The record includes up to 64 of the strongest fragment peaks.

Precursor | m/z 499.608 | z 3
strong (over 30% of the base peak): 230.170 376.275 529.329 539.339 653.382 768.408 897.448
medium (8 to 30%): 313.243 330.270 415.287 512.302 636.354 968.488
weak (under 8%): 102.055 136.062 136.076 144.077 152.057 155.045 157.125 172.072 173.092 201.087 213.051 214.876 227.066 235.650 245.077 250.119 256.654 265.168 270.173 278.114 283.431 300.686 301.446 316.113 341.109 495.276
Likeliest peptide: NGK(tmt)AEDNYK(tmt)
Certainty: 0.99
Calculated monoisotopic mass: 1495.8037 Da; Neutral mass: 1495.802 Da; Residues the ladder does not order: N1-G2
Annotated peaks:
376.275 y1 +K(tmt)
539.339 y2 +Y
270.173 y2++
653.382 y3 +N
768.408 y4 +D
897.448 y5 +E
968.488 y6 +A
172.072 b2 +NG
529.329 b3 +K(tmt)
265.168 b3++
300.686 b4++ +A
636.354 y3-NH3
155.045 b2-NH3
512.302 b3-NH3
256.654 b3-NH3++
144.077 a2
173.092 int. AE-CO
201.087 int. AE
227.066 int. ED-H2O
245.077 int. ED
250.119 int. NY-CO
278.114 int. NY
316.113 int. AED
415.287 int. GK(tmt)
102.055 imm. E
136.076 imm. Y
230.170 cleaved tag

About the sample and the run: The analysed material came from Homo sapiens. Sample details: material: KRAS G12C lung cancer cell lines; genotype: KRAS G12C; extract: phosphotyrosine peptide enrichment (anti-pY-1000 and IMAC). The enzyme used for digestion was trypsin. Run on Q Exactive.